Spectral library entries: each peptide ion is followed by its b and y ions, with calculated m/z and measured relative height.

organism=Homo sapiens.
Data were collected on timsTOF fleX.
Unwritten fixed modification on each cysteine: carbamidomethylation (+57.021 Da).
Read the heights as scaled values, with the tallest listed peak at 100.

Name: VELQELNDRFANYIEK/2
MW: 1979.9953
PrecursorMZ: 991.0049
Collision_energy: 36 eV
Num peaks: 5
276.155 71 y2
552.303 85 y4
941.457 100 b8
1040.552 53 y8
1269.622 89 y10

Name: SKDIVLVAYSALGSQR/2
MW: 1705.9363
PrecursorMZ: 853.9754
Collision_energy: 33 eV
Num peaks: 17
331.161 90 b3
444.245 83 b4
447.231 83 y4
543.314 73 b5
631.352 29 y6
656.398 100 b6
718.384 74 y7
755.466 80 b7
826.503 24 b8
881.448 56 y8
952.485 81 y9
989.567 47 b9
1051.553 40 y10
1076.599 58 b10
1164.637 26 y11
1260.720 48 b12
1263.706 54 y12

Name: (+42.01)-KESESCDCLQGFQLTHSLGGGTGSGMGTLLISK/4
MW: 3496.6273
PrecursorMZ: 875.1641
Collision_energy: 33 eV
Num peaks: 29
234.145 68 y2
347.229 52 y3
460.313 16 y4
532.294 50 y11^2
573.397 13 y5
582.818 41 y12^2
639.840 54 y14^2
668.761 46 b11^2
674.445 34 y6
731.466 50 y7
862.507 16 y8
913.390 41 b15^2
919.528 100 y9
1006.560 31 y10
1008.033 17 y21^2
1038.350 38 b8
1063.582 28 y11
1081.978 42 b18^2
1110.078 46 y23^2
1110.488 57 b19^2
1151.434 21 b9
1167.510 42 b21^2
1218.034 16 b22^2
1221.651 11 y13
1230.649 39 y25^2
1246.544 39 b23^2
1318.571 42 b25^2
1463.126 14 b28^2
1519.668 15 b29^2

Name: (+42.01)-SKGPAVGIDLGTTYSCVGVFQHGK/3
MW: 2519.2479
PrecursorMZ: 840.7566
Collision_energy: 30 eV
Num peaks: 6
582.325 70 b6
772.410 83 y7
980.541 38 b10
1037.563 100 b11
1118.541 33 y10
1138.610 48 b12

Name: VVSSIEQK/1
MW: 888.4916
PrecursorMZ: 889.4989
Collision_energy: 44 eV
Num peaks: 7
275.171 60 y2
373.208 92 b4
404.214 100 y3
604.330 69 y5
615.335 60 b6
691.362 86 y6
790.430 31 y7